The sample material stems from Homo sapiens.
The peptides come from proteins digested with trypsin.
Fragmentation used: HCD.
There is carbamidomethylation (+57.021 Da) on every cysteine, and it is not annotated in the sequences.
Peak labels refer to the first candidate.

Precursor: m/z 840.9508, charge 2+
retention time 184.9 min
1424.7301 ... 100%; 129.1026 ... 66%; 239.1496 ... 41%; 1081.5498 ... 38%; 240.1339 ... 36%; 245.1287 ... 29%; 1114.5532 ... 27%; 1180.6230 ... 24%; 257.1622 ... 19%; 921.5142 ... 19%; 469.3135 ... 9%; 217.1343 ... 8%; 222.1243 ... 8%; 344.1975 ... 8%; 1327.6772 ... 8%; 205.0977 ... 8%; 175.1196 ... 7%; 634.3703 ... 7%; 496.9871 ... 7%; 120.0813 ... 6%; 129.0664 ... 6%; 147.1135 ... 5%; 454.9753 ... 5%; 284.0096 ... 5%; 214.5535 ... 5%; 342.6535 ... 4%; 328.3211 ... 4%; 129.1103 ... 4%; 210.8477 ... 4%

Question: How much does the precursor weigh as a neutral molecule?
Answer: From (m/z − 1.00728) × 2 we get 1679.887 Da.

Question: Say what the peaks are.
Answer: 1424.7301 (y12+), 239.1496 (b2-H2O+), 1081.5498 (y9+), 240.1339 (b2-NH3+), 245.1287 (PF internal), 1180.6230 (y10+), 257.1622 (b2+), 921.5142 (y8+), 217.1343 (PF-CO internal), 344.1975 (PFV internal), 1327.6772 (y11+), 175.1196 (y1+), 634.3703 (y5+), 120.0813 (immonium F)

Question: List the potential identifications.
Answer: KQPFVCSSLLQFAR
Confidence in the match: near certain

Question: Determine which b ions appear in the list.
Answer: b2.

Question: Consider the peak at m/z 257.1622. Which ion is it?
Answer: m/z 257.1622: b2+, the first 2 residues (KQ), charge 1+.